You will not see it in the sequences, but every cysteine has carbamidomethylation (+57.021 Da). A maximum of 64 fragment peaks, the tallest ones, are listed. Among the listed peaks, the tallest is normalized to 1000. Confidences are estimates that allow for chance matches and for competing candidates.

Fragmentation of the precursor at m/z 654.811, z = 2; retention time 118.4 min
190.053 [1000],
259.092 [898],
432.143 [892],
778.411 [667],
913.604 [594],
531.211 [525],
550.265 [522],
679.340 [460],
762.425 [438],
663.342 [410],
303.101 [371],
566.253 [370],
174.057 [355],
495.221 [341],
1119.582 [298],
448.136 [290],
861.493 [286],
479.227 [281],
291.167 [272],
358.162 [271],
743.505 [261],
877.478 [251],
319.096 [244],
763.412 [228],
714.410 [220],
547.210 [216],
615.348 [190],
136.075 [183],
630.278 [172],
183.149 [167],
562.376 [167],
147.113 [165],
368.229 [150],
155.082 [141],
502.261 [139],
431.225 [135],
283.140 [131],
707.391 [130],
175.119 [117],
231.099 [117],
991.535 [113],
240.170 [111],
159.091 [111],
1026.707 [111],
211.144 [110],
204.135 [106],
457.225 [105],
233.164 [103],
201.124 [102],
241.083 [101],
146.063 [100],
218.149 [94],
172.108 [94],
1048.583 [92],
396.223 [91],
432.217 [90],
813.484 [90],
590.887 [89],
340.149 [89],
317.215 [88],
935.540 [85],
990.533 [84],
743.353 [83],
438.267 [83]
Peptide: (+42.01)-MEEVVIAGM(+15.99)SGK [fair] or (+42.01)-M(+15.99)EEVVIAGMSGK [speculative]
Matched peaks for the leading candidate: a1 146.06, y1 147.11, b1 174.06, y2 204.14, y3 291.17, b2 303.10, int(EEV-H2O) 340.15, int(EEV) 358.16, y5-CH4SO 431.23, b3 432.14, int(EEVV) 457.23, y5 495.22, y6-CH4SO 502.26, b4 531.21, y6 566.25, y7-CH4SO 615.35, b5 630.28, y7 679.34, y8-CH4SO 714.41, b6 743.35, y8 778.41, y9-CH4SO 813.48, y9 877.48

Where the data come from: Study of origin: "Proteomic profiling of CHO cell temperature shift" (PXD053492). The origin of the sample is Cricetulus griseus. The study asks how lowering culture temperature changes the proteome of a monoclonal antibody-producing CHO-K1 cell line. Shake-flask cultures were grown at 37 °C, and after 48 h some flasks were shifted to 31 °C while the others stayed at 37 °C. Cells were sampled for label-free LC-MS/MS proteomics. Sample details: strain: CHO-K1 (monoclonal antibody producing); material: cells; medium: SFM-II; treatment: temperature shift to 31 °C. Digestion was done with trypsin. Spectra from Orbitrap Eclipse, fragmentation method HCD.